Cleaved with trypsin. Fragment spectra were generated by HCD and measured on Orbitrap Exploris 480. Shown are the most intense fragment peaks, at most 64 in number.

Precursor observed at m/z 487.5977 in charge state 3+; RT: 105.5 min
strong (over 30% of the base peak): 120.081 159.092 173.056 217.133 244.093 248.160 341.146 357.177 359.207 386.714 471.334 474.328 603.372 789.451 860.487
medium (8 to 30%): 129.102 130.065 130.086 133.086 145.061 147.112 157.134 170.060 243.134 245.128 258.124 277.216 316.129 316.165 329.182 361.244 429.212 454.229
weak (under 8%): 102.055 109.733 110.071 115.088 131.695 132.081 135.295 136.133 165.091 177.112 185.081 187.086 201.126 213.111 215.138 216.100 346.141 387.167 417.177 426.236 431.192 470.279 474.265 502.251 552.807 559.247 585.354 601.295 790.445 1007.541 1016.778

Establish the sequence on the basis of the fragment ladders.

For the precursor at m/z 487.5977 in charge state 3+, the neutral mass is 1459.771 Da.

From the C-terminus, the y series, with water plus one proton (19.018) as its origin:
y1 147.112: +128.094 = K
y2 248.160: +101.048 = T
y3 361.244: +113.084 = L/I
y4 474.328: +113.084 = L/I
y5 603.372: +129.044 = E
y6 789.451: +186.079 = W
y7 860.487: +71.036 = A
What remains between the final y ion and the whole peptide (MH+)? 600.29 = an unread stretch

b ions: N-terminus first, starting mass one proton (1.007):
b2 173.056: +172.049 = maybe D + G; order not shown
b3 244.093: +71.037 = A
b4 357.177: +113.084 = L/I
b5 454.229: +97.052 = P
b6 601.295: +147.066 = F

Sequence with mass gaps: <172.049>ALPFAWELLTK. L is written for L/I.

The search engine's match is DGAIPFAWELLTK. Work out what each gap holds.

The gap of 172.049 is DG, calculated 172.048.
The peptide's calculated mass is 1459.771 Da.

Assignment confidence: very high
Fragment ions: 244.093 [b3], 120.081 [Imm-F], 159.092 [Imm-W], 603.372 [y5], 173.056 [b2], 248.160 [y2], 789.451 [y6], 386.714 [y6-17^2], 217.133 [int(PF-28)], 357.177 [b4], 860.487 [y7], 474.328 [y4], 316.165 [int(PFA)], 129.102 [y1-18], 361.244 [y3], 245.128 [int(PF)], 454.229 [b5], 147.112 [y1], 316.129 [int(WE)], 130.086 [y1-17], 429.212 [int(WEL)], 243.134 [int(EL)], 258.124 [int(AW)], 145.061 [a2], 329.182 [a4], 216.100 [a3], 426.236 [a5], 387.167 [int(AWE)], 102.055 [Imm-E], 601.295 [b6], 215.138 [int(LT)], 552.807 [y9^2]